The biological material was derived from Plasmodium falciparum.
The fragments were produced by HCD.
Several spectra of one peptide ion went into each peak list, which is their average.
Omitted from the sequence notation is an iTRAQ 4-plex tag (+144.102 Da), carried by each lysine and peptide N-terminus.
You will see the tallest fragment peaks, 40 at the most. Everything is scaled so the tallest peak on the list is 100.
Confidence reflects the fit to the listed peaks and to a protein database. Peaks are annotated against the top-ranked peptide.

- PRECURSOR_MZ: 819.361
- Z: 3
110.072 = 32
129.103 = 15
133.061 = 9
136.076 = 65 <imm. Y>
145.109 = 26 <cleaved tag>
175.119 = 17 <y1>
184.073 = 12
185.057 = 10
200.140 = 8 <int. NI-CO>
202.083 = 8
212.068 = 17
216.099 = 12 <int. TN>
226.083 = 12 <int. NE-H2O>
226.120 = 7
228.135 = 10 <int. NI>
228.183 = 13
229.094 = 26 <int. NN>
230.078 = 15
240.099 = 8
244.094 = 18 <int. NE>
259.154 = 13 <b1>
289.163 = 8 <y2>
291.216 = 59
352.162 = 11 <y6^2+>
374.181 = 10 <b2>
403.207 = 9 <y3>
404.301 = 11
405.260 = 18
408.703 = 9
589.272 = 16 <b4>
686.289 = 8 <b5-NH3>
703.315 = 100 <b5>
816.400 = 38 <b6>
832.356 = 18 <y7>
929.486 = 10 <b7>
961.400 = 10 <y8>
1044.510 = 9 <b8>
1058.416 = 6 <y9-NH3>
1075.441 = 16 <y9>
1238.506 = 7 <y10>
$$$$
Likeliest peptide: NDTNNILDSSYNEEGNENNR
Confidence: high, 99%
Runners-up: none in contention
Formula: C94[13C]3H150N31[15N]O43; Theoretical neutral mass: 2455.0606 Da